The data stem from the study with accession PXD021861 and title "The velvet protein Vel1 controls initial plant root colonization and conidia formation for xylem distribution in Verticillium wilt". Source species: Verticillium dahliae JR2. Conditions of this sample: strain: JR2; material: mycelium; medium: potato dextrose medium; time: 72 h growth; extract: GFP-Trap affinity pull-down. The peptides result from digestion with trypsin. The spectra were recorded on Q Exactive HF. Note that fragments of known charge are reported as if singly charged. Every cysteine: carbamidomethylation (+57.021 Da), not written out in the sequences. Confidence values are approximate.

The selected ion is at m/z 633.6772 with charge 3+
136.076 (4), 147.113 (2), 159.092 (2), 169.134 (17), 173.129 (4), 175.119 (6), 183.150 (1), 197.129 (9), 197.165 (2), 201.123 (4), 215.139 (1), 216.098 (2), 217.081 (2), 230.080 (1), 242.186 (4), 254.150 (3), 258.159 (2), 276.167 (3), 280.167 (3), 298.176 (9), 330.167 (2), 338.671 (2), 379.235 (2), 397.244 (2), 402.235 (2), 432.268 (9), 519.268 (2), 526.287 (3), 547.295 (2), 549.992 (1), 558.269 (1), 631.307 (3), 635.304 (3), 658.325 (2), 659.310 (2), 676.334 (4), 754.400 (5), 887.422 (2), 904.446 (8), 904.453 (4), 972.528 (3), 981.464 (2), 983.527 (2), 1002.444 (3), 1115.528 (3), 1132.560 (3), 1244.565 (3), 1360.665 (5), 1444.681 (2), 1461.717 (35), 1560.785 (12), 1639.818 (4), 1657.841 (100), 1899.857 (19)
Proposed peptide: IKPVTVELDLDEDRTR
Assignment confidence: 0.99
Modifications: none | Elemental formula: C81H139N23O29 | Precursor mass error: -0.6 ppm | Bonds covered: 12 of 15 | From protein: Septin-type G domain-containing protein (BJF96_g4810, A0A2J8DL80) | Position in protein: 62-77 | Species: Verticillium dahliae
Annotated peaks: {"internal PV-28": 169.134, "internal VT-28": 173.129, "y1": 175.119, "internal PV": 197.129, "internal VT": 201.123, "b2": 242.186, "y2-18": 258.159, "y2": 276.167, "internal PVT-18": 280.167, "internal PVT": 298.176, "internal TVE": 330.167, "y5(2+)": 338.671, "internal PVTV": 397.244, "y3": 432.268, "internal PVTVE": 526.287, "y4": 547.295, "y9-17(2+)": 558.269, "y10(2+)": 631.307, "y5-18": 658.325, "y5-17": 659.310, "y5": 676.334, "y7-17": 887.422, "y7": 904.446, "y8-17": 1002.444, "y9-17": 1115.528, "y9": 1132.560, "y10-17": 1244.565, "y11": 1360.665, "y12-17": 1444.681, "y12": 1461.717, "y13": 1560.785, "y14-18": 1639.818, "y14": 1657.841}